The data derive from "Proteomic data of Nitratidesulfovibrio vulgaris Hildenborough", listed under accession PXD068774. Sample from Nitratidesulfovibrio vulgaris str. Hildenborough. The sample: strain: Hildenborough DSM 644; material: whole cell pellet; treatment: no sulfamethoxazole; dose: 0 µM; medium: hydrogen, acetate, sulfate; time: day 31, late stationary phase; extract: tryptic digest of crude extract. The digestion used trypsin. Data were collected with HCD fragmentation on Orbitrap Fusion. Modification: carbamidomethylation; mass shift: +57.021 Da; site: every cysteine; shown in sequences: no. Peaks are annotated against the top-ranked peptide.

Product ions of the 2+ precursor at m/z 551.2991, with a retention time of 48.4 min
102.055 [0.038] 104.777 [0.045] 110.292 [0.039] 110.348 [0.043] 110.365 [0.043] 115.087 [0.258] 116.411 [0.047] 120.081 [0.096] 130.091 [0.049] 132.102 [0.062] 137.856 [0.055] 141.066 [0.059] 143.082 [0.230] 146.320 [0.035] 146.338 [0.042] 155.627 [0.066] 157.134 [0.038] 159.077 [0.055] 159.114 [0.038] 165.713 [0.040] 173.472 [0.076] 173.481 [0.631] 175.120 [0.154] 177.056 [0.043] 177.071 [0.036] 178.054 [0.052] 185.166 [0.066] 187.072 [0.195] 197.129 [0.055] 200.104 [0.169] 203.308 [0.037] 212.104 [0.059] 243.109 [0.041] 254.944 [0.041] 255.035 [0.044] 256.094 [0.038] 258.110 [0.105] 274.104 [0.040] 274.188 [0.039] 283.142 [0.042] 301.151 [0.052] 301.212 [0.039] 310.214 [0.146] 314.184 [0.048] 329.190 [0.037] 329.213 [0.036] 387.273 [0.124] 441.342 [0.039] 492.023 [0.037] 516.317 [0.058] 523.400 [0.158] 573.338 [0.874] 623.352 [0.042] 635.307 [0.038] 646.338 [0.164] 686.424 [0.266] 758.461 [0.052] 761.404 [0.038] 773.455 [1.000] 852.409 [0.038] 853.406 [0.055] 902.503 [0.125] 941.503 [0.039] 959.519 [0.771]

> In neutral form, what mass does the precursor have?
1100.584 Da, obtained as 2 × (m/z − 1.00728).

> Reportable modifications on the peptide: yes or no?
No, nothing to report.

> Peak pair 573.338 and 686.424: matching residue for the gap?
The residue mass of leucine or isoleucine (L/I) is 113.084, which matches the gap of 113.086.

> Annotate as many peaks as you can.
175.120 y1 +R, 274.188 y2 +V, 387.273 y3 +I, 516.317 y4 +E, 573.338 y5 +G, 686.424 y6 +L, 773.455 y7 +S, 902.503 y8 +E, 959.519 y9 +G, 143.082 b2 +AA, 200.104 b3 +G, 941.503 y9-H2O, 115.087 a2, 159.077 int(GE-CO), 187.072 int(GE), 256.094 int(GES-H2O), 258.110 int(AGE), 274.104 int(GES), 102.055 immonium E

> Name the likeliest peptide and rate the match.
  AAGESLGEIVR - 99%

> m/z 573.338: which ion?
The peak at m/z 573.338 belongs to y5, i.e. the last 5 residues (GEIVR), charge 1+.

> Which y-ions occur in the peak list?
y1, y2, y3, y4, y5, y6, y7, y8 and y9.